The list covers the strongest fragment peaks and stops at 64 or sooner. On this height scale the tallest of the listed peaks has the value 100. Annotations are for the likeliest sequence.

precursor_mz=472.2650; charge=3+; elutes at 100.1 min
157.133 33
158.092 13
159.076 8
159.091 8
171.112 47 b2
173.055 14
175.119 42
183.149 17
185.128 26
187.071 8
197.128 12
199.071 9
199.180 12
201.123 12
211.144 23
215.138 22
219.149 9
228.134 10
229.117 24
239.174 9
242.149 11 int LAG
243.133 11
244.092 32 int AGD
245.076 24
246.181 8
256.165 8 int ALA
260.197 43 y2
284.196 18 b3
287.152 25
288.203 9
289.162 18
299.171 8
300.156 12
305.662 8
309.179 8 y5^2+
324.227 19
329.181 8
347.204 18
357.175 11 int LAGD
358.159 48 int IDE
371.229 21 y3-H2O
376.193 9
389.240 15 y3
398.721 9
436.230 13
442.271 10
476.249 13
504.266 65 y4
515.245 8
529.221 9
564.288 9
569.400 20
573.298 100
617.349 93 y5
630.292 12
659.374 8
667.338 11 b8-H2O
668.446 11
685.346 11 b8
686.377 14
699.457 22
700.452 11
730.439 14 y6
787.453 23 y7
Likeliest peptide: VALAGDTGIIDELK - confident, 99%
Mods: none; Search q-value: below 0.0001; From protein: Metallo-beta-lactamase family protein (SPO3036, Q5LP16); Location: 634-647; Observed mass: 1413.773 Da; Order not fixed by the main ion series: V1-A2, A4-T7, L13-K14

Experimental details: Species listed for the study: Alteromonas macleodii and Ruegeria pomeroyi DSS-3. Experimental condition: strain: DSS-3; material: cells; medium: acetate. Digestion: trypsin. MS/MS acquired on Orbitrap Fusion.